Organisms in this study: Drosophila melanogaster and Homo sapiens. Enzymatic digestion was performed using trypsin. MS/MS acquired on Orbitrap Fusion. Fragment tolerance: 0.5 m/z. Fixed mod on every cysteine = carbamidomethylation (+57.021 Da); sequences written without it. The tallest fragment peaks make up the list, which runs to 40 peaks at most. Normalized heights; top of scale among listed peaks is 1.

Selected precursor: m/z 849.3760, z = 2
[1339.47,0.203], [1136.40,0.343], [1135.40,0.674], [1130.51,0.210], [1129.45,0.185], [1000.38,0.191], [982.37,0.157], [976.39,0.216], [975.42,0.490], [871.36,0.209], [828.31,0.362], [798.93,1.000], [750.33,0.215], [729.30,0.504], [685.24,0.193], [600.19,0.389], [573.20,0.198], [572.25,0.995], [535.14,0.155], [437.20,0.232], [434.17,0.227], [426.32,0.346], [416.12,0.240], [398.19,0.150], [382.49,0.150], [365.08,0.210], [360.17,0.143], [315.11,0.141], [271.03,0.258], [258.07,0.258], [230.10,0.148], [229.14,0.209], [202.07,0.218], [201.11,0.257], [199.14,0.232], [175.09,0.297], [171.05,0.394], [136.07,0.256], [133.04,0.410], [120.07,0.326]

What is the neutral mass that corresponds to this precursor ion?
1696.737 Da, which is the difference m/z − 1.00728 multiplied by 2.

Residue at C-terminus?
That is arginine (R).

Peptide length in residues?
A total of 13 residues.

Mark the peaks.
120.07 F immonium | 136.07 Y immonium | 171.05 a2 | 175.09 y1 | 199.14 b2 | 398.19 b4-H2O | 416.12 b4 | 437.20 y3 | 535.14 a5 | 600.19 y4 | 729.30 y5 | 750.33 y11(2+) | 798.93 y12(2+) | 828.31 y6 | 975.42 y7 | 976.39 y7 iso1 | 1135.40 y8 | 1136.40 y8 iso1 | 1339.47 y10

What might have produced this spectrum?
TPCGFCFVEYYVR - 0.99

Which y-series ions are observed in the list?
y1, y3, y4, y5, y6, y7, y8, y10, y11 and y12.

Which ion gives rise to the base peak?
Ion y12(2+) is the peak at m/z 798.93: the last 12 residues (PCGFCFVEYYVR), charge 2+.

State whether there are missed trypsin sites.
It has none.